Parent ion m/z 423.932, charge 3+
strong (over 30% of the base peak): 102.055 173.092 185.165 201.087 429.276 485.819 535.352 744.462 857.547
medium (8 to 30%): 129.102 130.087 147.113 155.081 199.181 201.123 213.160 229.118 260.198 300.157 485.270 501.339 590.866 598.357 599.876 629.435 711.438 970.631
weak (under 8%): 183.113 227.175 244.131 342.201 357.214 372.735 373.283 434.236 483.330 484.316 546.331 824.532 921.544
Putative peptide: AEVIIDKQLLK
Match confidence: almost certain, 99%
Share of listed intensity explained: 91% | Cleavages seen: 10 of 10 | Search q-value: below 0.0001 | Species: Cellulophaga lytica | Neutral mass: 1268.774 Da | Residues whose order the peaks leave open: none
Ion assignments:
imm. E	102.055
y1-H2O+	129.102
y1-NH3+	130.087
y1+	147.113
a2+	173.092
internal-VI-CO	185.165
internal-II-CO	199.181
b2+	201.087
internal-EV-CO	201.123
internal-VI	213.160
internal-II	227.175
internal-EV	229.118
internal-DK	244.131
y2+	260.198
b3+	300.157
internal-EVI	342.201
internal-IDK	357.214
y6++	372.735
y3+	373.283
y7++	429.276
y4-H2O+	483.330
y4-NH3+	484.316
internal-IDKQ	485.270
y8++	485.819
y4+	501.339
y9++	535.352
y10-H2O++	590.866
y10++	599.876
y5+	629.435
y6+	744.462
y7+	857.547
y8+	970.631

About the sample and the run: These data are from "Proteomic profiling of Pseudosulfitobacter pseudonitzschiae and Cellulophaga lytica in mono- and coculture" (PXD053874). Organisms in this study: Cellulophaga lytica and Pseudosulfitobacter pseudonitzschiae. Sample details: material: cells from agar colonies; medium: RMAR agar (1.2% agar). The proteins had been digested by trypsin. These are HCD spectra acquired on Orbitrap Exploris 480.